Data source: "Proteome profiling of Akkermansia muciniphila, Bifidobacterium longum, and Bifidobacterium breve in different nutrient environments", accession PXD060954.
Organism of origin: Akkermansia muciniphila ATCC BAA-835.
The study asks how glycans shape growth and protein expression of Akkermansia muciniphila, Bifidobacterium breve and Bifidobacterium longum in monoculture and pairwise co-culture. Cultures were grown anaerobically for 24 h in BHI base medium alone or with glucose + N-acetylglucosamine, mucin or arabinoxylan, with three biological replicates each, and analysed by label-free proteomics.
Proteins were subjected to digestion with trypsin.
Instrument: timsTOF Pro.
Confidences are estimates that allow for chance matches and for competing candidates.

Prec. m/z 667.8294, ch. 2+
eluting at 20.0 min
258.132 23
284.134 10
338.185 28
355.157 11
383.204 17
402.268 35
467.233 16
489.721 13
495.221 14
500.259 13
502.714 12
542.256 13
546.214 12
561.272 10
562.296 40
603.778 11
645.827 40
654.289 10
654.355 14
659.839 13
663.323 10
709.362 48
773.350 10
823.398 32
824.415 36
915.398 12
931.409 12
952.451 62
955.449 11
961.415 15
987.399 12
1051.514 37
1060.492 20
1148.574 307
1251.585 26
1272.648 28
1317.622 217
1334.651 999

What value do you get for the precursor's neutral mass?
With 1.00728 as the proton mass, (m/z − 1.00728) × 2 = 1333.644 Da.

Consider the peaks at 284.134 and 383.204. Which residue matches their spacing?
The residue mass of valine (V) is 99.068, which matches the gap of 99.070.

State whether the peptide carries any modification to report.
Yes. The peptide carries the following: carbamidomethylation on C7.

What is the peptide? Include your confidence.
1. WPVENFC(cam)ALAK | 99%

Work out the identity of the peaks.
- b2, 284.13
- b3, 383.20
- y4, 402.27
- y5, 562.30
- y6, 709.36
- b6, 773.35
- y7, 823.40
- y8, 952.45
- b8-17, 987.40
- y9, 1051.51
- y10, 1148.57
- precursor, 1334.65